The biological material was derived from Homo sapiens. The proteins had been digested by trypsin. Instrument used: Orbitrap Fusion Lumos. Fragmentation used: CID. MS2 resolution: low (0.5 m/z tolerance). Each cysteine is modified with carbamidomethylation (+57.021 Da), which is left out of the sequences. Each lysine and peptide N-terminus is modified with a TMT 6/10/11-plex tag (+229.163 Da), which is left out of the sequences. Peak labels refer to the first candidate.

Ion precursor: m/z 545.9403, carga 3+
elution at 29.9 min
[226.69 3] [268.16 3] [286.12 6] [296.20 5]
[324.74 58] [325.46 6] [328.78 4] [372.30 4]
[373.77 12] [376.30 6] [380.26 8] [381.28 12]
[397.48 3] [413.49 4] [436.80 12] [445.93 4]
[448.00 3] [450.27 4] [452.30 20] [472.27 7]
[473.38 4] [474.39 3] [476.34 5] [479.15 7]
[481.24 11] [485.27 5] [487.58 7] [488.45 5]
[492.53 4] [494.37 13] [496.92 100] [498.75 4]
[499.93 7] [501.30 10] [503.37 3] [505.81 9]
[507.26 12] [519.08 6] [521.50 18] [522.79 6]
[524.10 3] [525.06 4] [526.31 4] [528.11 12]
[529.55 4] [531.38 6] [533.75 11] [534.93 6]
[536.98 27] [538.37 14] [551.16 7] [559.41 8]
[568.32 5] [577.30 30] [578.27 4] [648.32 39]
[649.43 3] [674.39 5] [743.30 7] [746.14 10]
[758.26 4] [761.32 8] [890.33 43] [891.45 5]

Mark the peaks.
- y6-H3PO4(2+), 324.74
- y6(2+), 373.77
- b5(2+) or y3-H3PO4, 381.28
- b6-H2O(2+), 436.80
- y4-H3PO4, 452.30
- b2, 476.34
- y3, 479.15
- y9-H3PO4(2+), 481.24
- b7(2+), 494.37
- y5-H3PO4, 551.16
- b3, 577.30
- b3 13C, 578.27
- b10(2+), 648.32
- b4, 674.39
- b5-H2O, 743.30
- y6, 746.14
- b5, 761.32
- b6, 890.33
- b6 13C, 891.45

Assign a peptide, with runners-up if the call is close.
- FVTPSEPVAHS[Phospho]R (confidence 99%)